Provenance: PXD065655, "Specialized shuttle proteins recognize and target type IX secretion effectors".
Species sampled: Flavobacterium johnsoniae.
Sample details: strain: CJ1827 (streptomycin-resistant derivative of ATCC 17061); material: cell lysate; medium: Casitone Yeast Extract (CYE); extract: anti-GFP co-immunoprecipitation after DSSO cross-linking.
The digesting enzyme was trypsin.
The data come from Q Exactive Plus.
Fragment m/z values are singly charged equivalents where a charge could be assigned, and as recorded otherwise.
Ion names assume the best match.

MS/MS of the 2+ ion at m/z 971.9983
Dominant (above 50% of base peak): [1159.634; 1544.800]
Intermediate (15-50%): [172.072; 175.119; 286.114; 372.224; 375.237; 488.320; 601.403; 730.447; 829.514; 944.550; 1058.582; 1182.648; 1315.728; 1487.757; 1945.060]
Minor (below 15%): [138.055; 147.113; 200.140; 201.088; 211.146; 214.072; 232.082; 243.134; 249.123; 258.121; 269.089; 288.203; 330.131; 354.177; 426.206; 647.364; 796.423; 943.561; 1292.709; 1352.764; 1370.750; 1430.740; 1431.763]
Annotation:
mz,ion
175.119,y1 +R
375.237,y3 +TV
488.320,y4 +L
601.403,y5 +I
730.447,y6 +E
829.514,y7 +V
943.561,y8 +N
1058.582,y9 +N(deam)
1159.634,y10 +T
1315.728,y12 +GV
1430.740,y13 +D
1487.757,y14 +G
1544.800,y15 +G
172.072,b2 +GN
286.114,b3 +N
269.089,b3-NH3
258.121,a3
243.134,internal-EI
Possible identities:
1) GNNLGGDGVTN(deam)NVEILTVR	0.65
2) GNNLGGDGVTNN(deam)VEILTVR	0.35
Measured neutral mass: 1941.982 Da